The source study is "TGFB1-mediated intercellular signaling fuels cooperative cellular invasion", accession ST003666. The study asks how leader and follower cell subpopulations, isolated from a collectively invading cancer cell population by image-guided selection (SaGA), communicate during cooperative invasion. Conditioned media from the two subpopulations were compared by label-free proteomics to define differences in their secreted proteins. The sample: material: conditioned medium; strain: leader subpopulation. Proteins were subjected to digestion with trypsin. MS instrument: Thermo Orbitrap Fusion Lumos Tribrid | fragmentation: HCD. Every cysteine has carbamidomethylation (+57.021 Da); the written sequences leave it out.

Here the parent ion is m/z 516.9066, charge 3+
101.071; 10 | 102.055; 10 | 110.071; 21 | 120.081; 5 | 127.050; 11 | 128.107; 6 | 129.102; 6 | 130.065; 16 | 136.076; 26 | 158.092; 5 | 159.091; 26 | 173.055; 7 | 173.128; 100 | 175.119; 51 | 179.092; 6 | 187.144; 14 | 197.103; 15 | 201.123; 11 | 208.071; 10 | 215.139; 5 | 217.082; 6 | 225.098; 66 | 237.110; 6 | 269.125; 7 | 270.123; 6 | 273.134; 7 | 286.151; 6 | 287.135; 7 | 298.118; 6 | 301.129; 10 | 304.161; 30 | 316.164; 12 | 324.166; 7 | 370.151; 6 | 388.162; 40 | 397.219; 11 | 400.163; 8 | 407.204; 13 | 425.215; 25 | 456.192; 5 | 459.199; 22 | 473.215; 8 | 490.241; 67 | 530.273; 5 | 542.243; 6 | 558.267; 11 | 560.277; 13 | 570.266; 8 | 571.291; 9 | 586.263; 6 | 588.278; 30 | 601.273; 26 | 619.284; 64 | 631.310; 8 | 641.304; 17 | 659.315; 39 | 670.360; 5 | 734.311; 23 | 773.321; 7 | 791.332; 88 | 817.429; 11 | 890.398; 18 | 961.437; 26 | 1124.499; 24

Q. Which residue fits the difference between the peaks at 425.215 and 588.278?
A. Here the gap is 163.063, a match for tyrosine (Y) with its residue mass of 163.063.

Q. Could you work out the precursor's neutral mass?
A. Take the m/z, subtract 1.00728, multiply what remains by 3, and you get 1547.698 Da.

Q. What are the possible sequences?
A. TVSHYAVGDEWER 0.99

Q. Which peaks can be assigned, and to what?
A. y1 at 175.119, y2 at 304.161, y3 at 490.241, y4 at 619.284, y5 at 734.311, y6 at 791.332, y7 at 890.398, y8 at 961.437, y9 at 1124.499, b2 at 201.123, b4 at 425.215, b5 at 588.278, b6 at 659.315, y1-NH3 at 158.092, y2-H2O at 286.151, y2-NH3 at 287.135, y3-NH3 at 473.215, y3-NH3^2+ at 237.110, y4-H2O at 601.273, y6-H2O at 773.321, b4-H2O at 407.204, b5-H2O at 570.266, b6-H2O at 641.304, a2 at 173.128, a4 at 397.219, GD internal at 173.055, SH-CO internal at 197.103, SH internal at 225.098, HY-CO internal at 273.134, HY internal at 301.129, VSH internal at 324.166, SHY-H2O internal at 370.151, SHY internal at 388.162, SHYA internal at 459.199, imm. E at 102.055, imm. H at 110.071, imm. Y at 136.076, imm. W at 159.091

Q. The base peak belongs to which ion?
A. The m/z 173.128 peak is a2, meaning the first 2 residues (TV), charge 1+, minus CO.

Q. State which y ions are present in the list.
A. y1, y2, y3, y4, y5, y6, y7, y8 and y9.

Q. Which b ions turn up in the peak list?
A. b2, b4, b5 and b6.